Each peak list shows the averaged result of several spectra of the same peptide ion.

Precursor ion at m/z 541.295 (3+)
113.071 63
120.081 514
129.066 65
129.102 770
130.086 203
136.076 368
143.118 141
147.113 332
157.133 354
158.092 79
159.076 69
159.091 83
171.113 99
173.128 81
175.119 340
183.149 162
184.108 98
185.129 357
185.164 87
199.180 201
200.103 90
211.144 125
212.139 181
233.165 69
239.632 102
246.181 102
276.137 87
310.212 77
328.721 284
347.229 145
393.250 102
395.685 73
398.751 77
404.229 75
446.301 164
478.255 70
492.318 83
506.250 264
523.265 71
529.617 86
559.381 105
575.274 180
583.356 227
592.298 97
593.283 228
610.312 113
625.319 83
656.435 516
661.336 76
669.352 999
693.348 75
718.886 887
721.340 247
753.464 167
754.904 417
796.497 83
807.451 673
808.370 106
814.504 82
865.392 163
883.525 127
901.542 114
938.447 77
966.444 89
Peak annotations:
129.102	y1-H2O
656.435	y6
136.076	imm(Y)
147.113	y1
328.721	y6^2
506.250	b3
721.340	b5
593.283	b4
130.086	y1-NH3
575.274	b4-H2O
446.301	y4
865.392	b7
347.229	y3
883.525	y9-H2O
901.542	y9
808.370	b6
559.381	y5
246.181	y2
966.444	b8
796.497	y8-H2O
159.091	imm(W)
814.504	y8
310.212	int(PIV)
398.751	y8-H2O^2
938.447	a8
693.348	a5
395.685	b6-H2O^2
478.255	a3
Match: RWYSQSGTPIVTVK
Estimated confidence: 99%
Chemical formula: C74H116N20O21; Matched intensity: 41%; Cleavages seen: 11 of 13; Protein: Aminopeptidase N (pepN, P04825); Protein positions: 438-451

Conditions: The sample was taken from Escherichia coli. Ion dissociation was performed by HCD.